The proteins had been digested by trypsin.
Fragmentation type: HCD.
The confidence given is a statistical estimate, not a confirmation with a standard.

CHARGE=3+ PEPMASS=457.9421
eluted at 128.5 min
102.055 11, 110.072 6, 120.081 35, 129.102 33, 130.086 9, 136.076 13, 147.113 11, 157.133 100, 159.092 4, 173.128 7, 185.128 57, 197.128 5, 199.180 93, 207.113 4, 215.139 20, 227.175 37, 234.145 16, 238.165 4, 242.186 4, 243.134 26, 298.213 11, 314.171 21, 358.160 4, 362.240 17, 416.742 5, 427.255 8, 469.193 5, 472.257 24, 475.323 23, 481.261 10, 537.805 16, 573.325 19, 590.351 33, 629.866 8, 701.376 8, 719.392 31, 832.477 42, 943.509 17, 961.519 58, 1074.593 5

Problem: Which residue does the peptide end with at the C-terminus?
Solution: Lysine, symbol K.

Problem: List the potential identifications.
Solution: ILAIELEN(+0.98)LKSK
How sure: 0.99

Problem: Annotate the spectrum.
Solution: 147.113 (y1) | 234.145 (y2) | 362.240 (y3) | 475.323 (y4) | 238.165 (y4++) | 590.351 (y5) | 719.392 (y6) | 832.477 (y7) | 416.742 (y7++) | 961.519 (y8) | 481.261 (y8++) | 537.805 (y9++) | 573.325 (y10++) | 629.866 (y11++) | 227.175 (b2) | 298.213 (b3) | 129.102 (y1-H2O) | 130.086 (y1-NH3) | 701.376 (y6-H2O) | 943.509 (y8-H2O) | 472.257 (y8-H2O++) | 199.180 (a2) | 157.133 (internal LA-CO) | 185.128 (internal LA) | 215.139 (internal IE-CO) | 242.186 (internal LK) | 243.134 (internal IE) | 314.171 (internal AIE) | 358.160 (internal LEN(+0.98)) | 427.255 (internal LAIE) | 102.055 (imm. E)

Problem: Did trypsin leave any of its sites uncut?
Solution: 1 left uncut: after K10.